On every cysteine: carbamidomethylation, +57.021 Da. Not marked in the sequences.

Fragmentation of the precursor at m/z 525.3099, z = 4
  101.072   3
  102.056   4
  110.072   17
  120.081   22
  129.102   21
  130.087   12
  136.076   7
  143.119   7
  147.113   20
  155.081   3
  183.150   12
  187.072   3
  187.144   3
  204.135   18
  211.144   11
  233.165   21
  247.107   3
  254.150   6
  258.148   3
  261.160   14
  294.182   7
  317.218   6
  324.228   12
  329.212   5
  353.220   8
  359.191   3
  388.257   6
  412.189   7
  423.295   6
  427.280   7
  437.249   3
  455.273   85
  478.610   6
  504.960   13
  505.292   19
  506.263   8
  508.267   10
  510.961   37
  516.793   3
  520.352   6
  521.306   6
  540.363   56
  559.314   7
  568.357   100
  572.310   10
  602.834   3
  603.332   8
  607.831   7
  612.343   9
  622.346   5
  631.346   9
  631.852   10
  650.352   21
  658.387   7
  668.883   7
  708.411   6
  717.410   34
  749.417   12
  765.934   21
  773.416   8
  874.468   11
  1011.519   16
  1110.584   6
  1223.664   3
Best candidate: RVAAGLPPILVHTDAAQALGK
Assignment confidence: confident
Molecular formula: C94H160N28O26
Calculated mass: 2097.2059 Da
Precursor mass error: +2.2 ppm
Share of listed intensity explained: 73%
Cleavages seen: 15 of 20
Taxon: Homo sapiens
Measured neutral mass: 2097.210 Da
Order taken from the database: R1-G5, A16-Q17
Fragment annotation:
- 147.113: y1
- 204.135: y2
- 317.218: y3
- 388.257: y4
- 294.182: y6^2+
- 658.387: y7
- 773.416: y8
- 874.468: y9
- 1011.519: y10
- 506.263: y10^2+
- 1110.584: y11
- 1223.664: y12
- 612.343: y12^2+
- 668.883: y13^2+
- 717.410: y14^2+
- 478.610: y14^3+
- 765.934: y15^2+
- 510.961: y15^3+
- 455.273: b5
- 568.357: b6
- 129.102: y1-18
- 130.087: y1-17
- 603.332: y12-18^2+
- 708.411: y14-18^2+
- 120.081: b2-17^2+
- 427.280: a5
- 540.363: a6
- 183.150: internal LP-28
- 187.072: internal DA
- 211.144: internal LP
- 324.228: internal PIL
- 423.295: internal PILV
- 520.352: internal PPILV
- 101.072: imm Q
- 110.072: imm H

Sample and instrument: organism=Homo sapiens. Recorded for this sample: method: Q Exactive, LC-MS/MS. Fragmented using HCD.